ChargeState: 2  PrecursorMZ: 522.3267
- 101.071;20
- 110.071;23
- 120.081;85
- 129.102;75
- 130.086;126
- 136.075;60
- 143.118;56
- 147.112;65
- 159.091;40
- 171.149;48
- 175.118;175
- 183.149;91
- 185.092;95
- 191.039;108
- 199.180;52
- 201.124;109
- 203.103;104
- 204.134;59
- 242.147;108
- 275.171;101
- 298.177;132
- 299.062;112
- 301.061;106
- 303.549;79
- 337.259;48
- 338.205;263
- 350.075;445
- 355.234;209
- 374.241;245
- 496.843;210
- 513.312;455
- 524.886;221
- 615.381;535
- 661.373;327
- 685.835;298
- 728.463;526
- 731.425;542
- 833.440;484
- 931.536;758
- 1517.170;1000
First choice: TTLLQIVAGK (99%)
Formula: C47H86N12O14
Precursor error: +0.2 ppm
Intensity explained: 27%
Bonds covered: 7 of 9
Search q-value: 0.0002
Protein: Uncharacterized protein (CHLRE_13g580300v5, A8HTT9)
Protein positions: 57-66
Measured neutral mass: 1042.639 Da
Peak annotations:
- 101.071;20 Imm-Q
- 110.071;23 ?
- 120.081;85 ?
- 129.102;75 y1-H2O
- 130.086;126 y1-NH3
- 136.075;60 ?
- 143.118;56 ?
- 147.112;65 y1
- 159.091;40 ?
- 171.149;48 ?
- 175.118;175 ?
- 183.149;91 ?
- 185.092;95 b2-H2O
- 191.039;108 ?
- 199.180;52 ?
- 201.124;109 ?
- 203.103;104 b2
- 204.134;59 y2
- 242.147;108 ?
- 275.171;101 y3
- 298.177;132 b3-H2O
- 299.062;112 ?
- 301.061;106 ?
- 303.549;79 ?
- 337.259;48 ?
- 338.205;263 ?
- 350.075;445 ?
- 355.234;209 internal LLQ
- 374.241;245 y4
- 496.843;210 ?
- 513.312;455 ?
- 524.886;221 ?
- 615.381;535 y6
- 661.373;327 ?
- 685.835;298 ?
- 728.463;526 y7
- 731.425;542 ?
- 833.440;484 ?
- 931.536;758 ?
- 1517.170;1000 ?

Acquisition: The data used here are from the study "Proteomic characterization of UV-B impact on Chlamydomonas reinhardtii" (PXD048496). Origin (species): Chlamydomonas reinhardtii. Conditions of this sample: material: cells, membrane-enriched pellet; treatment: UV-B; time: 16 h; medium: High Salt Medium. The digesting enzyme was trypsin. Note that the instrument was Q Exactive HF.